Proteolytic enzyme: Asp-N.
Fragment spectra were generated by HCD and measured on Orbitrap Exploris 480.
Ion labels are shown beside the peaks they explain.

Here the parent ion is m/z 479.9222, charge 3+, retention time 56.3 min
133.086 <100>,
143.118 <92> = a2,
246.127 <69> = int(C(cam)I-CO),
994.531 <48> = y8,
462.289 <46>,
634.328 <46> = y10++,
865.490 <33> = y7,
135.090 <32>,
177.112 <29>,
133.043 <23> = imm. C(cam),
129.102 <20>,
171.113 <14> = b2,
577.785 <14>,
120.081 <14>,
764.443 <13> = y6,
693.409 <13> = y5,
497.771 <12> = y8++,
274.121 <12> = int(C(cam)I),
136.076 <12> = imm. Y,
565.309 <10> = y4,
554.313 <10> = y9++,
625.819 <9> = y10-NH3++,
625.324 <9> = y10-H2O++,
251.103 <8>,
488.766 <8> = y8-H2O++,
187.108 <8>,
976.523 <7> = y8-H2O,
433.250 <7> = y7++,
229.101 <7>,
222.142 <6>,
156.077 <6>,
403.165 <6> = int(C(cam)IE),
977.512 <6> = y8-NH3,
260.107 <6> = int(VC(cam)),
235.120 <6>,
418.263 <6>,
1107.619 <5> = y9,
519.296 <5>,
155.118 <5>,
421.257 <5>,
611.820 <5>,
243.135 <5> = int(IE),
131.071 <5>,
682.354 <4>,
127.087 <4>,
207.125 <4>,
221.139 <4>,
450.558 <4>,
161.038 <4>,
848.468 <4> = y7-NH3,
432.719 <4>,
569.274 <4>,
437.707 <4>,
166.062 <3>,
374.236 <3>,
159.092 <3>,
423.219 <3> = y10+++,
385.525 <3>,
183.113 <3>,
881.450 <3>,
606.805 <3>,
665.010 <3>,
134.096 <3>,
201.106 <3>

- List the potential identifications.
  1. AVC(cam)IETAKRYNL	99%